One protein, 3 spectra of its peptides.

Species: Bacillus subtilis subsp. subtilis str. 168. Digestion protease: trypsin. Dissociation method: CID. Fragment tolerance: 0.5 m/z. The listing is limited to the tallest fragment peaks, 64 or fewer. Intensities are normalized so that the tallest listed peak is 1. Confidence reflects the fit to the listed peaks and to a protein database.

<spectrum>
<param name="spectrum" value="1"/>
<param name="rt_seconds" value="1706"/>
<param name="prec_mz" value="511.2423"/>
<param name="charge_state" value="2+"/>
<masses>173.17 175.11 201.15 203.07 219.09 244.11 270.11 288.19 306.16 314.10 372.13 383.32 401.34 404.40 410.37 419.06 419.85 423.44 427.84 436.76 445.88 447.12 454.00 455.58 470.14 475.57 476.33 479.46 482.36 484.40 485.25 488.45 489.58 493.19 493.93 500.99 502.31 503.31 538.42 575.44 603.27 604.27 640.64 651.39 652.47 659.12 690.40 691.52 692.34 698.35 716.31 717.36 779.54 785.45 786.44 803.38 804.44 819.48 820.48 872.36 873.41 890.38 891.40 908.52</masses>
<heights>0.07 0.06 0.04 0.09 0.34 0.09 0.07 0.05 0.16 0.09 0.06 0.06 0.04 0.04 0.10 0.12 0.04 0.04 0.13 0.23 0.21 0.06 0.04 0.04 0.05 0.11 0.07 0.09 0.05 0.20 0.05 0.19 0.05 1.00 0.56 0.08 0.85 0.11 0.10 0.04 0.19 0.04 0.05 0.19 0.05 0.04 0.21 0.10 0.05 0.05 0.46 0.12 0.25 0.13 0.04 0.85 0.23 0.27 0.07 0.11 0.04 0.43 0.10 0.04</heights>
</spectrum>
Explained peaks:
* 219.09 = y2 +SL
* 306.16 = y3 +S
* 575.44 = y5 +RL
* 690.40 = y6 +D
* 819.48 = y7 +E
* 410.37 = y7++
* 203.07 = b2 +DS
* 447.12 = b4 +ED
* 603.27 = b5 +R
* 716.31 = b6 +L
* 803.38 = b7 +S
* 890.38 = b8 +S
* 445.88 = b8++
* 201.15 = y2-H2O
* 314.10 = b3-H2O
* 698.35 = b6-H2O
* 872.36 = b8-H2O
* 175.11 = a2
* 502.31 = precursor-H2O++
* 604.27 = b5 isotope
* 691.52 = y6 isotope
* 717.36 = b6 isotope
* 804.44 = b7 isotope
* 820.48 = y7 isotope
* 891.40 = b8 isotope
Interpretation: DSEDRLSSL
Estimated probability: 0.99

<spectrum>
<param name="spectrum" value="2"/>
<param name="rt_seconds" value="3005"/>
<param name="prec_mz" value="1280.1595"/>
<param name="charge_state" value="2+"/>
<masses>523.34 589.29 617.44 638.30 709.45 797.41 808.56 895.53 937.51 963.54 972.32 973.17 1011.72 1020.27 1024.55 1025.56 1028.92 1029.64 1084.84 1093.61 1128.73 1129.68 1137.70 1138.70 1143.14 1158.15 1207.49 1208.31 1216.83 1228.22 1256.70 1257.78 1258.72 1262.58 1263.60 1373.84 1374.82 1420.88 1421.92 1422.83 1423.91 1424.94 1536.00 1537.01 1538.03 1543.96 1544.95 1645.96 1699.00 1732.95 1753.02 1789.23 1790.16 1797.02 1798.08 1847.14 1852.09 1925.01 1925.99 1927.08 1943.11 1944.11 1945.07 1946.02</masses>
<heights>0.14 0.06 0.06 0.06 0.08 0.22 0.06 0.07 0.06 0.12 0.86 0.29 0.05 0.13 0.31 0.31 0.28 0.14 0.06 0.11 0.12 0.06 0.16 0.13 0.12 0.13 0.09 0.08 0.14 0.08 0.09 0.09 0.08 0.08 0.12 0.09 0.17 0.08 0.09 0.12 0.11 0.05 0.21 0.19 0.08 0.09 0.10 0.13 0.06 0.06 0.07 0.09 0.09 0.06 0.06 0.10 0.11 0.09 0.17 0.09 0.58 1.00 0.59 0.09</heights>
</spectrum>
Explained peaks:
* 523.34 = y4
* 638.30 = y5 +D
* 709.45 = y6 +A
* 808.56 = y7 +V
* 937.51 = y8 +E
* 1024.55 = y9 +S
* 1137.70 = y10 +I
* 1373.84 = y12 +VH
* 1543.96 = y14 +GL
* 1943.11 = y19
* 972.32 = y19++
* 1028.92 = y20++ +L
* 617.44 = b6
* 1422.83 = b15
* 1536.00 = b16 +I
* 1256.70 = y11-H2O
* 1925.01 = y19-H2O
* 1925.99 = y19-NH3
* 589.29 = a6
* 1207.49 = b24++ or y23-H2O++
* 1138.70 = y10 isotope
* 1257.78 = y11-H2O isotope
* 1423.91 = b15 isotope
* 1537.01 = b16 isotope
* 1544.95 = y14 isotope
* 1927.08 = y19-NH3 isotope
Interpretation: GAFVELPGGSTGLVHISEVADNYVK
Estimated probability: 0.99

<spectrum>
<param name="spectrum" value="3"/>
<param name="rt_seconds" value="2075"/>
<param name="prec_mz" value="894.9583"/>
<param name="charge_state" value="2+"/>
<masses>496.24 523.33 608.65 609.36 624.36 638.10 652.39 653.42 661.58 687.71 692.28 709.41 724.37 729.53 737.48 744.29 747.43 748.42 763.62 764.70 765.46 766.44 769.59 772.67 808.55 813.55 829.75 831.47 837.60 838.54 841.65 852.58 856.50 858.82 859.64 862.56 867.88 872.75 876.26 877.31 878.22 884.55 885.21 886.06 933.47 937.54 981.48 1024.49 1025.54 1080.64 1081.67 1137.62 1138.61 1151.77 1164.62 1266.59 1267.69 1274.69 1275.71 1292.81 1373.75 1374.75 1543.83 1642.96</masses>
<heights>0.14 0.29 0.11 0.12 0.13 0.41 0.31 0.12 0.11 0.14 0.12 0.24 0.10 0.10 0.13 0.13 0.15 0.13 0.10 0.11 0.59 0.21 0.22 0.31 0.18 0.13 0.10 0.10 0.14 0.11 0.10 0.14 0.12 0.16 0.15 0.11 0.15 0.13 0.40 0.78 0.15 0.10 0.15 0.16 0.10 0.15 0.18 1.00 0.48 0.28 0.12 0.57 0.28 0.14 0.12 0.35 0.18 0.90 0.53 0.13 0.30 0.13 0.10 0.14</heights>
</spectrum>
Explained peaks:
* 523.33 = y4
* 709.41 = y6 +AD
* 808.55 = y7 +V
* 937.54 = y8 +E
* 1024.49 = y9 +S
* 1137.62 = y10 +I
* 1274.69 = y11 +H
* 638.10 = y11++
* 1373.75 = y12 +V
* 652.39 = b7
* 765.46 = b8 +I
* 852.58 = b9 +S
* 981.48 = b10 +E
* 1080.64 = b11 +V
* 1151.77 = b12 +A
* 1266.59 = b13 +D
* 1642.96 = b16 +NYV
* 747.43 = b8-H2O
* 624.36 = a7
* 737.48 = a8
* 772.67 = y14++ or b15++
* 1543.83 = y14 or b15
* 886.06 = precursor-H2O++
* 653.42 = b7 isotope
* 766.44 = b8 isotope
* 1025.54 = y9 isotope
* 1081.67 = b11 isotope
* 1138.61 = y10 isotope
* 1267.69 = b13 isotope
* 1275.71 = y11 isotope
* 1374.75 = y12 isotope
Interpretation: GSTGLVHISEVADNYVK
Estimated probability: 0.99

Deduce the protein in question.
Uncharacterized protein YabR (yabR, P37560).

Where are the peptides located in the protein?
GAFVELPGGSTGLVHISEVADNYVK (20-44), GSTGLVHISEVADNYVK (28-44), DSEDRLSSL (104-112).

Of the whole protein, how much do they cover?
34 of 128 residues; coverage 27%.